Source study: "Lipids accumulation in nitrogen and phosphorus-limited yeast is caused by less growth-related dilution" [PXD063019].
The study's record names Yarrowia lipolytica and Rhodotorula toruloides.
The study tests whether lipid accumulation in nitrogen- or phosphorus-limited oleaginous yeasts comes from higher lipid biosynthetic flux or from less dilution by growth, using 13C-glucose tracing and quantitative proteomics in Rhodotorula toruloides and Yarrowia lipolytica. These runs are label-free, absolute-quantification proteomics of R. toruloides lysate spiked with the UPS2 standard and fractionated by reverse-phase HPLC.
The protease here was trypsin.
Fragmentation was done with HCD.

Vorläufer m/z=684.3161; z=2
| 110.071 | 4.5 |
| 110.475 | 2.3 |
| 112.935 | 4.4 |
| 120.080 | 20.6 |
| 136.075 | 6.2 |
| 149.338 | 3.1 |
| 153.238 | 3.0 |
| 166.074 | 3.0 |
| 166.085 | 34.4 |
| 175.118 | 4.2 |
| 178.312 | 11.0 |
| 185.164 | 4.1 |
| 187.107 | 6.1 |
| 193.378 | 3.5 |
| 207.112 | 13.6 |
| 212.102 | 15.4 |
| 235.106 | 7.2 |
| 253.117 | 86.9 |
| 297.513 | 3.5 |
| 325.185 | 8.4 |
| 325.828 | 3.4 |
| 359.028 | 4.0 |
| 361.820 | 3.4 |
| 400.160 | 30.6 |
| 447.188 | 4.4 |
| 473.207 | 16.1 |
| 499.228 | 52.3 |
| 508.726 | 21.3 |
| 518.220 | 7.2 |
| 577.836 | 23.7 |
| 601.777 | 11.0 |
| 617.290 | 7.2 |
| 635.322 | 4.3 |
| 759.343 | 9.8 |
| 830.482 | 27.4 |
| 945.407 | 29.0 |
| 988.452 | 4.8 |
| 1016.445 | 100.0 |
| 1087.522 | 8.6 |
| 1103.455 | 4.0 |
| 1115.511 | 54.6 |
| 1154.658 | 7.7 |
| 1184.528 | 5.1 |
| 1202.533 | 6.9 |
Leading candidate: DFHVPYADAVSF
Conf.: firm, 99%
Close rivals: n/a
Mass error: -1.3 ppm; Intensity explained: 77%; Bond coverage: 7 of 11; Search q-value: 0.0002; Neutral mass: 1366.618 Da; Residues the ladder does not order: D1-H3, P5-Y6, A7-D8
Ion assignments:
166.085 → y1
253.117 → y2
400.160 → b3
499.228 → b4
759.343 → b6
945.407 → b8
473.207 → b8^2
1016.445 → b9
508.726 → b9^2
1115.511 → b10
1202.533 → b11
601.777 → b11^2
1087.522 → y10-18
1184.528 → b11-18
235.106 → a2
988.452 → a9
187.107 → int. VS
447.188 → int. PYAD
518.220 → int. PYADA
617.290 → int. PYADAV
110.071 → immonium H
120.080 → immonium F
136.075 → immonium Y